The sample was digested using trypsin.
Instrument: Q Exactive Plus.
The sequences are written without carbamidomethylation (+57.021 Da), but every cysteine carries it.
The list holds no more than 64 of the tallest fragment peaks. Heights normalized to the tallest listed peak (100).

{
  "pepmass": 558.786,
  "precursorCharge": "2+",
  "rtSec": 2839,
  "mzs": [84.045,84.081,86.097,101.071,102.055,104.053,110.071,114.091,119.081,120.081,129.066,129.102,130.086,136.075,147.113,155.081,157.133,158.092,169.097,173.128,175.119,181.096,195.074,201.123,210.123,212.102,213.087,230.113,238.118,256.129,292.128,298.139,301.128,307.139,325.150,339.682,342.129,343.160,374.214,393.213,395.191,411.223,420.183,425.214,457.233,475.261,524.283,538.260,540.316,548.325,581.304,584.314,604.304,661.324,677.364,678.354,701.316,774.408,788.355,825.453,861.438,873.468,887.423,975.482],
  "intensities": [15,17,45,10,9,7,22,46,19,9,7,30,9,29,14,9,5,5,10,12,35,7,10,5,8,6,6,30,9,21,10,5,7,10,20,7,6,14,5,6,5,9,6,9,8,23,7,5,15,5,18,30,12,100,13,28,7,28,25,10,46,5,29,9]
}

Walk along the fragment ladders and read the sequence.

Converting the precursor at m/z 558.786 (2+) to neutral mass gives 1115.557 Da.

y ions in order from the C-terminus, measured from water plus a proton (19.018):
y1 175.119: +156.101 = R
y3 374.214: +199.095 = possibly A + Q
y4 475.261: +101.047 = T
y5 604.304: +129.043 = E
y6 661.324: +57.020 = G
y7 774.408: +113.084 = L/I
y8 861.438: +87.030 = S
y9 975.482: +114.044 = N
From the end of the y ladder to the whole peptide (MH+): 141.08 = V with the terminal +42.01

The b series is read from the N-terminus and starts from a proton (1.007):
b ion 256.129: +255.122 = a gap (residues unknown)
b ion 343.160: +87.031 = S

Putting the steps together: [Acetyl]-VNSLGET[gap 199.095]R. This is not a full sequence. L is written for L/I.

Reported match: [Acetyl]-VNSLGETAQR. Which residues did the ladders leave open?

Gap 199.095 -> AQ (199.096)
Peptide mass: 1115.557 Da (calculated).

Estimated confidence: high
Labelled peaks:
| m/z | ion |
|---|---|
| 175.119 | y1 +R |
| 374.214 | y3 +AQ |
| 475.261 | y4 +T |
| 604.304 | y5 +E |
| 661.324 | y6 +G |
| 774.408 | y7 +L |
| 861.438 | y8 +S |
| 975.482 | y9 +N |
| 256.129 | b2 +[Acetyl]-VN |
| 343.160 | b3 +S |
| 158.092 | y1-NH3 |
| 238.118 | b2-H2O |
| 325.150 | b3-H2O |
| 114.091 | a1 |
| 173.128 | int(SL-CO) |
| 201.123 | int(SL) |
| 84.045 | immonium E-H2O |
| 86.097 | immonium L/I |
| 101.071 | immonium Q |
| 102.055 | immonium E |